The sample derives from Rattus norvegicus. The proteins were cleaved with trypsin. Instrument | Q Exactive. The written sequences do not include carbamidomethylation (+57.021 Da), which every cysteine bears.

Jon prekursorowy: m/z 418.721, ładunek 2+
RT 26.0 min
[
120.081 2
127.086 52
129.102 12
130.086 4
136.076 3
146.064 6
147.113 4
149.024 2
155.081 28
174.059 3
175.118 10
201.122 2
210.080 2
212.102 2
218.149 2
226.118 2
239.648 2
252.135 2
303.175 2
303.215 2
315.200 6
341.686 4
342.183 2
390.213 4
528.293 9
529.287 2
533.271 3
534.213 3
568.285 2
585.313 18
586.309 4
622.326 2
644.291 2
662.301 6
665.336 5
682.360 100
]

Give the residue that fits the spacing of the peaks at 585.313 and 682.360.
gap=97.047; residue=proline (P); residue mass=97.053

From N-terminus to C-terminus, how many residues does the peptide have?
The peptide has 9 residues.

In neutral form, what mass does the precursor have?
Subtract 1.00728 from the m/z and multiply the result by 2: 835.427 Da.

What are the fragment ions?
y7 (682.360) | a2 (127.086) | b2 (155.081) | y6 (585.313) | y1 (175.118) | y5 (528.293) | y7-NH3 (665.336) | y7^2+ (341.686) | y8^2+ (390.213) | y3 (303.175) | internal PQ (226.118) | y6-NH3 (568.285) | b3 (252.135)

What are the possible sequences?
#1 GPPGPQGAR (prob. 99%)